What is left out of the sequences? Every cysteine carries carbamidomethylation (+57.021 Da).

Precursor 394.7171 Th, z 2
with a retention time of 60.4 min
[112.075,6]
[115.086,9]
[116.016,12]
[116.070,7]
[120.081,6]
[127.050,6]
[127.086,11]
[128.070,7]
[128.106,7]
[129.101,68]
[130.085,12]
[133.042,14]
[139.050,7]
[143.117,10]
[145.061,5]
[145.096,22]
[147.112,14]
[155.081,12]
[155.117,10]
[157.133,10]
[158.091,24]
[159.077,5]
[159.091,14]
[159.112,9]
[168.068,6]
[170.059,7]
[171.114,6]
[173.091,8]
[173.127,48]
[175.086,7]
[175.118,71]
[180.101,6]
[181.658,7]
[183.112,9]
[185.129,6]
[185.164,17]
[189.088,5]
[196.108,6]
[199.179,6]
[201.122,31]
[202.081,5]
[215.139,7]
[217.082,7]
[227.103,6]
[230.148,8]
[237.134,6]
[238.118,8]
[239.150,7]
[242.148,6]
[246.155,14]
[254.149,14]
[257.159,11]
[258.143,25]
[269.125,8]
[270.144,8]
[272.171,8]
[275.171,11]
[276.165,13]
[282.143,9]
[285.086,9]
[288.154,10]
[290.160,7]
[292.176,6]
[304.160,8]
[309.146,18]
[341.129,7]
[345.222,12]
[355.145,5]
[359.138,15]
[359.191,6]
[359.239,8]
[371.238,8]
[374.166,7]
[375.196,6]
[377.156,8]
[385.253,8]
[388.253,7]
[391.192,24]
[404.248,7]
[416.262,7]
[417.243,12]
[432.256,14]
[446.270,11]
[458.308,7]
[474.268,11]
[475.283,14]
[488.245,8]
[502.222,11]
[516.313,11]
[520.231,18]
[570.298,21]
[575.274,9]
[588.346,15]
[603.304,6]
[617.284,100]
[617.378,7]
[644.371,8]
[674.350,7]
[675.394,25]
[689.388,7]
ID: SGGLVEAR
Assignment confidence: likely, 75%
Other contenders: AKDDLAR, unlikely, 15%
Measured neutral mass: 787.420 Da
Assignments (first sequence): 127.050 b2-H2O, 145.061 b2, 158.091 y1-NH3, 175.118 y1, 202.081 b3, 246.155 y2, 375.196 y3, 474.268 y4, 644.371 y6

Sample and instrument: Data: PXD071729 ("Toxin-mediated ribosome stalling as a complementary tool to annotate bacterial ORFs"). Sample source (organism): Mycobacterium tuberculosis H37Rv. Digestion protease: trypsin. Run on Orbitrap Eclipse.